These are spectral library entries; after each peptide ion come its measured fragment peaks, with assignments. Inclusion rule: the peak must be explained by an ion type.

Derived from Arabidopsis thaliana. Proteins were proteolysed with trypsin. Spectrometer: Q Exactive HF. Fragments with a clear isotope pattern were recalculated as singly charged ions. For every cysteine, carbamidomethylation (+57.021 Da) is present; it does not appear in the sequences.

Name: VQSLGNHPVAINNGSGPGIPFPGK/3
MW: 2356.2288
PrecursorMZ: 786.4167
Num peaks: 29
204.134 10 y2
211.108 11 b2-17
228.134 32 b2
229.092 4 int NN
268.164 5 int PVA
283.176 5 y3-18
297.155 5 b3-18
301.187 100 y3
315.165 9 b3
325.186 4 int GPGI
448.253 6 y4
502.270 5 b10^2
545.309 94 y5
701.355 4 b14^2
736.371 16 b7
812.468 32 y8
869.489 28 y9
932.481 7 b9
956.518 17 y10
1003.534 21 b10
1013.537 11 y11
1116.618 11 b11
1127.576 6 y12
1230.649 12 b12
1241.633 6 y13
1545.757 5 b16
1621.842 6 y17
2112.071 19 y22-18
2130.110 28 y22
ID confidence: high